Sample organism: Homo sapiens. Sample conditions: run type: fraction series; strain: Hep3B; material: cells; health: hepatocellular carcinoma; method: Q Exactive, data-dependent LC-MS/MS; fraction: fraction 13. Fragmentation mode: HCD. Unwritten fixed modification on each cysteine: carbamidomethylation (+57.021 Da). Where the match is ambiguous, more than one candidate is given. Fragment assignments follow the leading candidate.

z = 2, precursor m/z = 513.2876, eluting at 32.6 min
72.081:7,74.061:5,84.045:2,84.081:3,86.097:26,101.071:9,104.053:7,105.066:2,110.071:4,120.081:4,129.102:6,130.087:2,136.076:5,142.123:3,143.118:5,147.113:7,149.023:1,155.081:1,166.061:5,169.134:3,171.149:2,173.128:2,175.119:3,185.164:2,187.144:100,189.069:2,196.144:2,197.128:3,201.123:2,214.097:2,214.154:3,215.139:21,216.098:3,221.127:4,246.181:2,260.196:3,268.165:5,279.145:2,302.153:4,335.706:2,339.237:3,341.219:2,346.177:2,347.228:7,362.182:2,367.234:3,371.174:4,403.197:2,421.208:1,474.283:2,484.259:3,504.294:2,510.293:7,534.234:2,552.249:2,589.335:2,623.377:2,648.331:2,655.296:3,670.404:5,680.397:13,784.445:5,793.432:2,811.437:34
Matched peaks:
y1 +K: 147.11
y2 +I: 260.20
y3 +S: 347.23
y4 +Y: 510.29
y5 +I: 623.38
y6 +G: 680.40
y7 +M: 811.44
b2 +TI: 215.14
b3 +M: 346.18
b4 +G: 403.20
y1-H2O: 129.10
y1-NH3: 130.09
y7-H2O: 793.43
b2-H2O: 197.13
a1: 74.06
a2: 187.14
int SI-CO: 173.13
int MG: 189.07
int SI: 201.12
int IMG: 302.15
int GIYS: 421.21
imm(K-NH3): 84.08
imm(L/I): 86.10
imm(M): 104.05
imm(Y): 136.08
Shortlist: {"TIMGIYSIK": 0.99}
Mods: none
Formula: C47H80N10O13S
Calculated monoisotopic mass: 1024.5627 Da
Error: -2.0 ppm
Bond coverage: 7 of 8
Protein: DNA replication licensing factor MCM5 (MCM5, P33992)
Organism: Homo sapiens
Observed mass: 1024.561 Da
Order taken from the database: T1-I2